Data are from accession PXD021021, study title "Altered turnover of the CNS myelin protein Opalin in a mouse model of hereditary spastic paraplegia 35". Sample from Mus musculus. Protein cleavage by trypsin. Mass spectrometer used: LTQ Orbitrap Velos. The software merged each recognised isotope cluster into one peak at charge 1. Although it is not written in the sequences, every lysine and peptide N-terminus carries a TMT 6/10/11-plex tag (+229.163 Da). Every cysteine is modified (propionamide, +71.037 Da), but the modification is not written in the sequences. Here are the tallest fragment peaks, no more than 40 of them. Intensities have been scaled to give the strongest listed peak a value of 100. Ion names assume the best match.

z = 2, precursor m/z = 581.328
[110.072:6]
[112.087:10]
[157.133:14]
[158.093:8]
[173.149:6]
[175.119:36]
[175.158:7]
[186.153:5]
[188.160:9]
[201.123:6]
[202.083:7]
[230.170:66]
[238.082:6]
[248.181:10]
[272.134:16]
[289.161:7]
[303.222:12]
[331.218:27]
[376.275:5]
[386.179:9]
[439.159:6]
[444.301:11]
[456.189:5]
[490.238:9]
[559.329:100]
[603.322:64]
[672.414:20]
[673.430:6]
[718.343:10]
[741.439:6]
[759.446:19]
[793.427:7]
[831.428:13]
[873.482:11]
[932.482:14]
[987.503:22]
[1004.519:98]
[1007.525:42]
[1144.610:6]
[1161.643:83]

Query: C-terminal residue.
R = arginine.

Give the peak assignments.
175.119  y1
289.161  y2
490.238  y4
603.322  y5
718.343  y6
831.428  y7
331.218  b1
444.301  b2
559.329  b3
672.414  b4
759.446  b5
873.482  b6
158.093  y1-NH3
272.134  y2-NH3
386.179  y3-NH3
741.439  b5-H2O
303.222  a1
1161.643  precursor
201.123  IS internal
202.083  SN internal
112.087  immonium R-NH3
230.170  intact tag

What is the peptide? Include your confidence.
TLDISNNR
Confidence: 0.90
Other candidates: -